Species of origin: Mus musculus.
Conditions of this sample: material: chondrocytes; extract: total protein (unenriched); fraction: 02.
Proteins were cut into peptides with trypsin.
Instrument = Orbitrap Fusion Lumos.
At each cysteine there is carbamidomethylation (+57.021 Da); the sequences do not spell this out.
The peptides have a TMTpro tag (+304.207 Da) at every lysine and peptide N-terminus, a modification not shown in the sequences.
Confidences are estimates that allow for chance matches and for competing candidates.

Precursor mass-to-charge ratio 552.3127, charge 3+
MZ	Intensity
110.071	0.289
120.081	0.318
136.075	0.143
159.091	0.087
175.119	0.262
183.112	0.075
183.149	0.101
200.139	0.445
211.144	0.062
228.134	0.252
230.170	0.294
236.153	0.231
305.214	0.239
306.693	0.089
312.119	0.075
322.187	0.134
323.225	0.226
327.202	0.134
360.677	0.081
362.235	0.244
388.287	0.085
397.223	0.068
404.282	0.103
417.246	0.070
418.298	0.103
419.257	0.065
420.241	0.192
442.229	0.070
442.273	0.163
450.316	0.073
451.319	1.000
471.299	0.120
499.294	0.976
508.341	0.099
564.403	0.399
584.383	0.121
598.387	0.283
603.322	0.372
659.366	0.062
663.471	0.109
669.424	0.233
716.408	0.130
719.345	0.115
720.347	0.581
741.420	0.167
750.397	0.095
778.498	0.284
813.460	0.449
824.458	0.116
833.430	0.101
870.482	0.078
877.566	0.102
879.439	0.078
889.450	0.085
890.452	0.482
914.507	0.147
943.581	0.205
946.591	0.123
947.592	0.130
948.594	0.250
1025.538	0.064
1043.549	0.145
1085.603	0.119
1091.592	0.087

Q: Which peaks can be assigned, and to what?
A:
y1	175.119
y3	417.246
y4	603.322
y5	716.408
y6	813.460
y7	914.507
y8	1043.549
b1	362.235
b2	499.294
b3²⁺	306.693
b4	741.420
y8-H2O	1025.538
b5-H2O	824.458
a2	471.299
a3	584.383
PIW internal	397.223
Imm-H	110.071
Imm-W	159.091
cleaved tag	305.214

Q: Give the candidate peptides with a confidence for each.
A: {"GHLETPIWIER": 0.99}

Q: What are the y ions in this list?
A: y1, y3, y4, y5, y6, y7 and y8.

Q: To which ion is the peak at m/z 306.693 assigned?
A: m/z 306.693: b3²⁺, the first 3 residues (GHL), charge 2+.

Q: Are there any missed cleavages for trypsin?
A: The peptide contains none.

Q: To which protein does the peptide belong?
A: Neutral alpha-glucosidase AB (Ganab, Q8BHN3), residues 881 to 891.